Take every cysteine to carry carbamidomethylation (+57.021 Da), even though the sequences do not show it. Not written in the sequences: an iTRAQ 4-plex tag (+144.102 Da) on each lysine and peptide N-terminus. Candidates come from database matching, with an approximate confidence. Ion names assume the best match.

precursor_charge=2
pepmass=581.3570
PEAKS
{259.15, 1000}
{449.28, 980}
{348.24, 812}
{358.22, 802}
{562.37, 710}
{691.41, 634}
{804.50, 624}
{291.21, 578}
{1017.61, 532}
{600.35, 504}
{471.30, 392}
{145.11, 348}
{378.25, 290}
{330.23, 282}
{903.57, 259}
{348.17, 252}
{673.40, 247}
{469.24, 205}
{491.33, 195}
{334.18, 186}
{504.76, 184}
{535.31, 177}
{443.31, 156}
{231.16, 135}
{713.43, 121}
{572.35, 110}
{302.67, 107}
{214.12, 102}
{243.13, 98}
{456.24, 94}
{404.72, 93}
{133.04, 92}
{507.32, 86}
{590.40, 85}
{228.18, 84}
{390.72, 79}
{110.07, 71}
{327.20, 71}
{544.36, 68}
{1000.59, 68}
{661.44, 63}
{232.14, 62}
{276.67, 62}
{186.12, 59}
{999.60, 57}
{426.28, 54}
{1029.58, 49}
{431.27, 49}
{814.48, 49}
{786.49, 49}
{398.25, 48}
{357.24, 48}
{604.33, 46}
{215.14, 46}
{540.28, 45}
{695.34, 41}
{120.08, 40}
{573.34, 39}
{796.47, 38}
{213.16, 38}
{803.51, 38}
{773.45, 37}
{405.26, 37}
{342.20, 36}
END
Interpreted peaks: {"291.21": "y1", "348.24": "y2", "449.28": "y3", "562.37": "y4", "691.41": "y5", "804.50": "y6", "903.57": "y7", "259.15": "b1", "358.22": "b2", "471.30": "b3", "600.35": "b4", "713.43": "b5", "814.48": "b6", "431.27": "y3-H2O", "544.36": "y4-H2O", "673.40": "y5-H2O", "786.49": "y6-H2O", "796.47": "b6-H2O", "231.16": "a1", "330.23": "a2", "443.31": "a3", "572.35": "p-H2O(2+)", "213.16": "internal VL", "215.14": "internal LT", "243.13": "internal LE", "342.20": "internal VLE", "145.11": "whole tag"}
Ranked matches:
#1 NVLELTGK (99%)
Elemental formula: C46[13C]6H92N12[15N]2O15; Cleavages seen: 7 of 7; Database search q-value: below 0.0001; Protein: Glutamine amidotransferase-like class 1 domain-containing protein 3, mitochondrial (Gatd3, Q9D172); Protein positions: 259-266; Species: Mus musculus; Neutral mass: 1160.699 Da; Order taken from the database: none

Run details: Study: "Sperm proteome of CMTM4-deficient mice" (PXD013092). The sample was prepared from Mus musculus. Proteins were proteolysed with trypsin. Spectrometer: Q Exactive.